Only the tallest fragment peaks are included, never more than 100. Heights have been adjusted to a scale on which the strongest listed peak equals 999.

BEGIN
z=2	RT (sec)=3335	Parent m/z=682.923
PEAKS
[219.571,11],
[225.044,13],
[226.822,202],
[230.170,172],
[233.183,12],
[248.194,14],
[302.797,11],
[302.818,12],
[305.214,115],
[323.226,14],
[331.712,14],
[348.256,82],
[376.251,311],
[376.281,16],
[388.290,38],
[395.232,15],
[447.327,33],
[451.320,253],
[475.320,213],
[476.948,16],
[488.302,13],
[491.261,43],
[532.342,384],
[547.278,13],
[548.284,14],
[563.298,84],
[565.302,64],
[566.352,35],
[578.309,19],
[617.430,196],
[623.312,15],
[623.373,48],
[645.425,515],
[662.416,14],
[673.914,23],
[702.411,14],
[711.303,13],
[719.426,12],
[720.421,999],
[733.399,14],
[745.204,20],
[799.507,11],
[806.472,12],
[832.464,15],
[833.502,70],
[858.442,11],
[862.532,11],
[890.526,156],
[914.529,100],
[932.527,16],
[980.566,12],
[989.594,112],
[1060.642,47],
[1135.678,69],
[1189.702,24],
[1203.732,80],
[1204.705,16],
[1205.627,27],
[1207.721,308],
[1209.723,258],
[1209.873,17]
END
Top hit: (+304.21)-AVGLPGDK(+304.21)
Reliability: very strong
PTMs: a TMTpro tag on the N-terminus and a TMTpro tag on K8
Formula: C49[13C]14H107N11[15N]4O17
Calculated mass: 1363.8320 Da
Order not shown by the fragments: none
Identified fragments: 451.320: y1 +K(+304.21) | 566.352: y2 +D | 623.373: y3 +G | 720.421: y4 +P | 833.502: y5 +L | 890.526: y6 +G | 989.594: y7 +V | 376.251: b1 +(+304.21)-A | 475.320: b2 +V | 532.342: b3 +G | 645.425: b4 +L | 799.507: b6 +PG | 914.529: b7 +D | 702.411: y4-H2O | 348.256: a1 | 447.327: a2 | 617.430: a4 | 673.914: precursor-H2O(2+) | 305.214: tag ion

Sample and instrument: Enzymatic digestion was performed using trypsin. MS/MS acquired on Orbitrap Fusion Lumos.